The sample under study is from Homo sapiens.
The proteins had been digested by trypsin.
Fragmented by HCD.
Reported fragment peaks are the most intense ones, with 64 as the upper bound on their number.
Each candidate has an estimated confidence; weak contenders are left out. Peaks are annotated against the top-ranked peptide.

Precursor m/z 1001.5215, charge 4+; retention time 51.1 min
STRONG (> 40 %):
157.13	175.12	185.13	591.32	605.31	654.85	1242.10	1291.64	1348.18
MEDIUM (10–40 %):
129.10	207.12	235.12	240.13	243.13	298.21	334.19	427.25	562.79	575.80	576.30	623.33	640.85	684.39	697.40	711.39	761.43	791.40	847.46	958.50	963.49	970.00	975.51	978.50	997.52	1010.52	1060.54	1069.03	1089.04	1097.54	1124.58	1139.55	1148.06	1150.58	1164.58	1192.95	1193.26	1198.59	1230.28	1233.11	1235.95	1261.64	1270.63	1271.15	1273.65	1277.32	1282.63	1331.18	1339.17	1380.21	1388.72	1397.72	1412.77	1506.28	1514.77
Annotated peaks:
mz,ion
175.12,y1
623.33,y4
1150.58,y8
575.80,y8++
963.49,y15++
1069.03,y17++
1097.54,y18++
1148.06,y19++
1198.59,y20++
1242.10,y21++
1291.64,y22++
1348.18,y23++
1397.72,y24++
1514.77,y26++
1192.95,y30+++
1235.95,y31+++
1273.65,y32+++
185.13,b2
298.21,b3
427.25,b4
684.39,b6
847.46,b7
975.51,b8
605.31,b10++
654.85,b11++
711.39,b12++
1089.04,y18-NH3++
1139.55,y19-NH3++
1233.11,y21-H2O++
1282.63,y22-H2O++
1339.17,y23-H2O++
1388.72,y24-H2O++
1506.28,y26-NH3++
334.19,b6-NH3++
157.13,a2
207.12,int. PH-CO
235.12,int. PH
243.13,int. IE
576.30,y8++ isotope
Potential peptides:
#1 AIIEKEYQPHVIVSTTGPNPFTTLTDRELEEYRR [99%]
Mods: none; Formula: C178H280N48O57; Theoretical neutral mass: 4002.0487 Da; Mass error: +2.0 ppm; Share of listed intensity explained: 72%; Cleavages seen: 18 of 33; Precursor neutral mass: 4002.057 Da; Order taken from the database: A1-I2, K5-E6, P9-H10, P18-N19, P20-D26, R27-E30, E31-R33